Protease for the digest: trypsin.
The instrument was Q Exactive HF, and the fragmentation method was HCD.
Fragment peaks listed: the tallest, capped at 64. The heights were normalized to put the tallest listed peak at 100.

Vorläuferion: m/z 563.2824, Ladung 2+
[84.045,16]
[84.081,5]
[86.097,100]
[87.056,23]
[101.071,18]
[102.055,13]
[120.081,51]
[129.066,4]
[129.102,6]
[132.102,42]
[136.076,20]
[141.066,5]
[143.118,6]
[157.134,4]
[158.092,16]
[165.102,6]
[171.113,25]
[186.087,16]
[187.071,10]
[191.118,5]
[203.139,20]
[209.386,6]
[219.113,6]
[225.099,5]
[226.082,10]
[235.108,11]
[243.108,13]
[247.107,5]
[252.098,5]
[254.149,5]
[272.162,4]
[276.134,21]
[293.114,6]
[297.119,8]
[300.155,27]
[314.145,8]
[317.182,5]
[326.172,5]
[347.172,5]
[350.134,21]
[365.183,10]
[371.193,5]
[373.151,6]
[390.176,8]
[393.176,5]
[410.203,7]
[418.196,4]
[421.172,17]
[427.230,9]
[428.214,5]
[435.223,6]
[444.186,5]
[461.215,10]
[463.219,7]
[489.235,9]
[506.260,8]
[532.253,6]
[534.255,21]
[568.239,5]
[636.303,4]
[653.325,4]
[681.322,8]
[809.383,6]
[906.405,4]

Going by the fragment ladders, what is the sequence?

With m/z 563.2824 and charge 2+, the precursor has a neutral mass of 1124.550 Da.

y series, read from the C-terminus, starting from water plus a proton (19.018):
y1 132.102: +113.084 = L/I
y2 203.139: +71.037 = A
y3 317.182: +114.043 = N
Between the last y ion and the whole peptide (MH+): 808.38 = a gap (residues unknown)

b series | from N-terminus | start H+ (1.007):
b2 171.113: +170.106 = a gap that fits A + V, or G + L/I (order open)
b3 300.155: +129.042 = E
b4 463.219: +163.064 = Y
b5 534.255: +71.036 = A
b6 681.322: +147.067 = F
b7 809.383: +128.061 = Q
Step from the last b ion to MH+ less water: 298.16 = a gap (residues unknown)

That gives [gap 170.106]EYAFQNAL; these steps do not settle the rest. Read L as L or I.

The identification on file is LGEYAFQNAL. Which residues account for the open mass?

LG accounts for the 170.106 gap (calc. 170.106).
Peptide mass: 1124.550 Da (calculated).

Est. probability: 0.99
Peaks accounted for: {"immonium E-H2O": 84.045, "immonium L/I": 86.097, "immonium N": 87.056, "immonium Q": 101.071, "immonium E": 102.055, "immonium F": 120.081, "y1": 132.102, "immonium Y": 136.076, "a2": 143.118, "int(NA-CO)": 158.092, "b2": 171.113, "int(NA)": 186.087, "int(GE)": 187.071, "int(AF-CO)": 191.118, "y2": 203.139, "int(AF)": 219.113, "int(YA)": 235.108, "int(QN)": 243.108, "a3": 272.162, "int(FQ)": 276.134, "int(EY)": 293.114, "b3": 300.155, "int(QNA)": 314.145, "y3": 317.182, "int(AFQ)": 347.172, "int(GEY)": 350.134, "int(FQN)": 390.176, "int(GEYA)": 421.172, "y4-H2O": 427.230, "y4-NH3": 428.214, "a4": 435.223, "int(AFQN)": 461.215, "b4": 463.219, "a5": 506.260, "b5": 534.255, "a6": 653.325, "b6": 681.322, "b7": 809.383, "b8-NH3": 906.405}